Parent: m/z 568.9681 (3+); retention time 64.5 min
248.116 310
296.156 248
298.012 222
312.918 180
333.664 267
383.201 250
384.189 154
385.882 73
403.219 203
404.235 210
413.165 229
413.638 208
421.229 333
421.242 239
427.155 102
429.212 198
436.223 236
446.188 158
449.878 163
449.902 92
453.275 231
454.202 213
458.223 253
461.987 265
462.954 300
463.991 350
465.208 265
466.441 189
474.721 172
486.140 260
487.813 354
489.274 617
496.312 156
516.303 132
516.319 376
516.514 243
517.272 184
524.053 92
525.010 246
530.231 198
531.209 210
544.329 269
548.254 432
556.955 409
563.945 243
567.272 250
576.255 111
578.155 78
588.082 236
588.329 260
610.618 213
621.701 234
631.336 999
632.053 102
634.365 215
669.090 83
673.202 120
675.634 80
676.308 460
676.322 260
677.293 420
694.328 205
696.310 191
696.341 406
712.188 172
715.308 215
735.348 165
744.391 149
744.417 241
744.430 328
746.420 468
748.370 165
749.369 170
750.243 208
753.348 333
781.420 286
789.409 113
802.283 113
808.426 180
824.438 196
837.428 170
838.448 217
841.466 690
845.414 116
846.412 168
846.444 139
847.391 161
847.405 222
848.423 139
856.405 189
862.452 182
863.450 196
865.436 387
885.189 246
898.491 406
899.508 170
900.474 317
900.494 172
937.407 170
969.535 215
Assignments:
ion	m/z
y4	516.319
y5	631.336
y6	744.430
y7	841.466
y7²⁺	421.242
y8	898.491
b5	694.328
y7-NH3	824.438
b2-H2O	248.116
b4-NH3	548.254
b5-H2O	676.322
b5-NH3	677.293
b6-H2O	789.409
b7-H2O	846.412
b7-NH3	847.405
int(WLE)	429.212
Best match: QHWLEIGPLDLVER, probability 0.90
Mods: none; Molecular formula: C78H121N21O22; Mass error: -10.0 ppm; Backbone bonds with an ion: 6 of 13; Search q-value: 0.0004; Measured neutral mass: 1703.882 Da; Residues the ladder does not order: Q1-E5, L11-R14

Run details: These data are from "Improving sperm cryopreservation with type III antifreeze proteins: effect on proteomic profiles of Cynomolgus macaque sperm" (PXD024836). Recorded for this sample: organism: Macaca fascicularis; material: sperm. Enzyme: trypsin. The instrument used was timsTOF Pro.